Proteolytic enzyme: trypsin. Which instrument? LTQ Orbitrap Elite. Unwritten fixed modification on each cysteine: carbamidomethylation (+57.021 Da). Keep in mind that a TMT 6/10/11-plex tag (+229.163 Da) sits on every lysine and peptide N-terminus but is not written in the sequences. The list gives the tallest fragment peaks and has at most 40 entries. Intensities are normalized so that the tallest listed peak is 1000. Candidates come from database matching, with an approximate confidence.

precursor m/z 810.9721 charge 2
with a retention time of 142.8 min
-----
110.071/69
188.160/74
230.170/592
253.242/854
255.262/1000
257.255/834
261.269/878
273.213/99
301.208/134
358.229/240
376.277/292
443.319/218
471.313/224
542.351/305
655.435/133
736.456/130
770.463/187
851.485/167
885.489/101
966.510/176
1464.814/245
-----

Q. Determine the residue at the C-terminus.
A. Lysine, i.e. K.

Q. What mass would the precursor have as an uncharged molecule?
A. First m/z − 1.00728, then × 2: 1619.930 Da.

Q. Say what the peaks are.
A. 376.277 y1 +K, 736.456 y4 +NFV, 851.485 y5 +D, 966.510 y6 +N(deam), 301.208 b1 +A, 358.229 b2 +G, 471.313 b3 +I, 542.351 b4 +A, 655.435 b5 +L, 770.463 b6 +N(deam), 885.489 b7 +D, 273.213 a1, 443.319 a3, 230.170 tag ion

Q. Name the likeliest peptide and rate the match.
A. AGIALN(deam)DNFVK 0.99

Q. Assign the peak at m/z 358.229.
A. At m/z 358.229: b2, corresponding to the first 2 residues (AG), charge 1+.

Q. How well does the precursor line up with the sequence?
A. Theoretical m/z = 810.9717, thus error = +0.5 ppm.

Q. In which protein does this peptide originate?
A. Glyceraldehyde-3-phosphate dehydrogenase (MGAL_10B004219, A0A8B6DZ81), residues 297 to 307.